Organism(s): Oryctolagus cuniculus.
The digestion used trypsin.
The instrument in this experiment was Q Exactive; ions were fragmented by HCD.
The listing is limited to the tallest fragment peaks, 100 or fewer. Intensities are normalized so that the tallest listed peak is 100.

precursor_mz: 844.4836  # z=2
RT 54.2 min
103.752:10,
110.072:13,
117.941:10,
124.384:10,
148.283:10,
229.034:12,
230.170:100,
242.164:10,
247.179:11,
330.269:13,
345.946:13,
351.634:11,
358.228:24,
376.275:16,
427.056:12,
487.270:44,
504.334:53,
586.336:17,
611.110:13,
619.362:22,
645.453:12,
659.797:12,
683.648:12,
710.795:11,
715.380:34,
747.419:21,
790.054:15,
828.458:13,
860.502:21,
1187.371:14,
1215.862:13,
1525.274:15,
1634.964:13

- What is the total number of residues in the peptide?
  Peptide length = 10 residues.

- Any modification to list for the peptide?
  Yes. To be listed: a TMT 6/10/11-plex tag on the N-terminus and a TMT 6/10/11-plex tag on K10.

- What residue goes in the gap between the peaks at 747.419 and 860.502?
  Taking the difference yields 113.083, in agreement with leucine or isoleucine (L/I), residue mass 113.084.

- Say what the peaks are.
  230.170 = tag ion, 358.228 = b1, 376.275 = y1, 487.270 = b2, 504.334 = y2, 586.336 = b3, 619.362 = y3, 715.380 = b4, 747.419 = y4, 828.458 = b5, 860.502 = y5

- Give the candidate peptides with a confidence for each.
  (+229.16)-QEVEILQDQK(+229.16), probability 99%

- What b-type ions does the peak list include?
  b1, b2, b3, b4 and b5.

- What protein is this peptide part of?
  Myosin XVIIIB (MYO18B, G1SRL9), residues 1594 to 1603.